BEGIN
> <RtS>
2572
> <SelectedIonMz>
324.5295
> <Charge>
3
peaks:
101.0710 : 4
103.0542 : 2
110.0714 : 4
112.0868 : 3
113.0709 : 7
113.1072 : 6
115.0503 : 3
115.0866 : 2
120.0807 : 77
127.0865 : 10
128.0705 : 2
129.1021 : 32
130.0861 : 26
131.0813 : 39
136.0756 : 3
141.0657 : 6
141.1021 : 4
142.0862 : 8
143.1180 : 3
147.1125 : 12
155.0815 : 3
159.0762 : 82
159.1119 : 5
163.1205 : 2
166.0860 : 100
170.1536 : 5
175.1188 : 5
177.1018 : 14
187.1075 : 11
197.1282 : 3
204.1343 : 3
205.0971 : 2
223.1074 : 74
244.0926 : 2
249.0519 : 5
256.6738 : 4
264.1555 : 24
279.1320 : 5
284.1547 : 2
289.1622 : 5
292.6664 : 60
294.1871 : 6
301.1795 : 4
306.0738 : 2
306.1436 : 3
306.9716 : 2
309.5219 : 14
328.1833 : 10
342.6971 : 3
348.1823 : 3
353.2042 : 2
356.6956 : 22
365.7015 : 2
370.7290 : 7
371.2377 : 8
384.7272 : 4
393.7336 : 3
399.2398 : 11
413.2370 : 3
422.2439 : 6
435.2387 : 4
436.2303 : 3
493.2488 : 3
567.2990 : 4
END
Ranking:
1. [Carbamidomethyl]-RRVDQLK - very weak, 35%
Measured neutral mass: 970.567 Da
Ion assignments: 101.07 [Q immonium], 112.09 [R-NH3 immonium], 129.10 [y1-H2O], 130.09 [y1-NH3], 147.11 [y1], 284.15 [b4-NH3++], 292.67 [b4++], 348.18 [b5-NH3++], 353.20 [b2-NH3], 356.70 [b5++], 370.73 [y6-H2O++], 413.24 [b6++], 567.30 [b4-NH3]

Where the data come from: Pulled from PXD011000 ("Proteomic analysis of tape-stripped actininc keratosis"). The sample material stems from Homo sapiens. Conditions of this sample: material: skin stratum corneum (tape strip); clinical group: normal skin. The protease used was trypsin. Instrument: Q Exactive (fragmentation by HCD).